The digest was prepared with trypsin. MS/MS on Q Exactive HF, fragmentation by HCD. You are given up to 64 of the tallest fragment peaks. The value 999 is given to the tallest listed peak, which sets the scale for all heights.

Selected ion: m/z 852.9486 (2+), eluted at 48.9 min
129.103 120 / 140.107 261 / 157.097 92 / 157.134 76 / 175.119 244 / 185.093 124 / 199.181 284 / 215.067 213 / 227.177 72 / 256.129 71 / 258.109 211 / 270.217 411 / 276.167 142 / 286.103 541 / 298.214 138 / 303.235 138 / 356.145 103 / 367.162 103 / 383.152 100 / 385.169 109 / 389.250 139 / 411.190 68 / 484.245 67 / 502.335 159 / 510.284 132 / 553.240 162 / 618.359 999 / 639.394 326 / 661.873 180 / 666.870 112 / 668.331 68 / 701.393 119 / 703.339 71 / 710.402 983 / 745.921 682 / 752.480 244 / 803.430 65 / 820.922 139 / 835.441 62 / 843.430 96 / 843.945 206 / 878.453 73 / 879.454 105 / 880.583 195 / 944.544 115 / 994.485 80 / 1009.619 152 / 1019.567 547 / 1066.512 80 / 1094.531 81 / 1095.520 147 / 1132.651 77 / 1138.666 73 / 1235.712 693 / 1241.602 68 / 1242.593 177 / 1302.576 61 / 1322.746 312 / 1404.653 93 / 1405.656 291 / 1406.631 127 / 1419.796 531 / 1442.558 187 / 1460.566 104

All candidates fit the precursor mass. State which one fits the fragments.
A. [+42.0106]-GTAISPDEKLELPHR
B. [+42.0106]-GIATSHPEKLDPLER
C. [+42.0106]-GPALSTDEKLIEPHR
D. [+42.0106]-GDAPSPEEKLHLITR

Choose D, [+42.0106]-GDAPSPEEKLHLITR. Matched ions (b and y): 2 for A, 2 for B, 2 for C and 20 for D.

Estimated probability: 99%
Assigned peaks:
* 157.10 = int(PS-CO)
* 175.12 = y1
* 185.09 = int(PS)
* 199.18 = int(LI-CO)
* 215.07 = b2
* 227.18 = int(LI)
* 256.13 = int(APS)
* 258.11 = a3
* 276.17 = y2
* 286.10 = b3
* 356.15 = int(PEE)
* 383.15 = b4
* 389.25 = y3
* 411.19 = int(PSPE)
* 502.34 = y4
* 618.36 = y10++
* 639.39 = y5
* 661.87 = y11++
* 701.39 = y12-H2O++
* 710.40 = y12++
* 745.92 = y13++
* 752.48 = y6
* 803.43 = y14++
* 843.95 = p-H2O++
* 1009.62 = y8
* 1066.51 = b10
* 1138.67 = y9
* 1235.71 = y10
* 1322.75 = y11
* 1419.80 = y12